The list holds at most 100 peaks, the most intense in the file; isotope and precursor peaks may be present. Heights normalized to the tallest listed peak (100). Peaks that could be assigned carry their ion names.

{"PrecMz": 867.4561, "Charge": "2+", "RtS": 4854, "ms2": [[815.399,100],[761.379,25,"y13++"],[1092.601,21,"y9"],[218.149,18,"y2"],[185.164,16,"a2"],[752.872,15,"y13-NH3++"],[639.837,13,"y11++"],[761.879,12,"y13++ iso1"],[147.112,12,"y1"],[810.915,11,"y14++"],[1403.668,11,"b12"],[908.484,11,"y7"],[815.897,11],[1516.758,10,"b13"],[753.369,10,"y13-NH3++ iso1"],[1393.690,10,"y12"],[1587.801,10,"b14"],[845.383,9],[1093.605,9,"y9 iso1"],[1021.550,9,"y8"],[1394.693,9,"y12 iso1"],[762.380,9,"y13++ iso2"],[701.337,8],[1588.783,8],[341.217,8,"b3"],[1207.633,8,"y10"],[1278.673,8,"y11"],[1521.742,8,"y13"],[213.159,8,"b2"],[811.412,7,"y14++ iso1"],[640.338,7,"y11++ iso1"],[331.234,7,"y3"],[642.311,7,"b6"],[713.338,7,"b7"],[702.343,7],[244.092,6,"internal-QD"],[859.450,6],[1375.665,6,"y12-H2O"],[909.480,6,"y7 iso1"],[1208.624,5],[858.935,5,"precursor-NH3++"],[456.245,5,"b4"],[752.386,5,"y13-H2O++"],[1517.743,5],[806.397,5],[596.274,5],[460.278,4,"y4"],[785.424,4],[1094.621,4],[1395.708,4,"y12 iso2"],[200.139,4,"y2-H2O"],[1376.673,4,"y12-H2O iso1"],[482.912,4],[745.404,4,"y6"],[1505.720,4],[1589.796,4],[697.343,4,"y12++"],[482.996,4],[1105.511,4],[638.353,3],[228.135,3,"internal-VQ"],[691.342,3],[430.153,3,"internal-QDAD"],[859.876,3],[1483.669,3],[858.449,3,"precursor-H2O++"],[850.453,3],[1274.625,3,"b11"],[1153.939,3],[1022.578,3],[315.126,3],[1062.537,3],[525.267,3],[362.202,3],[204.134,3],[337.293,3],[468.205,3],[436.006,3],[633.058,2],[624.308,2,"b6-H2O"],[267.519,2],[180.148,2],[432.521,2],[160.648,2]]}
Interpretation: IVQDADAIYREEIAK (confidence 99%)
Chemical formula: C76H124N20O26 | Precursor error: -1.1 ppm | Intensity explained: 61% | Bond coverage: 13 of 14 | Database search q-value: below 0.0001

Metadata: Cleaved with trypsin. The instrument in this experiment was Orbitrap Fusion.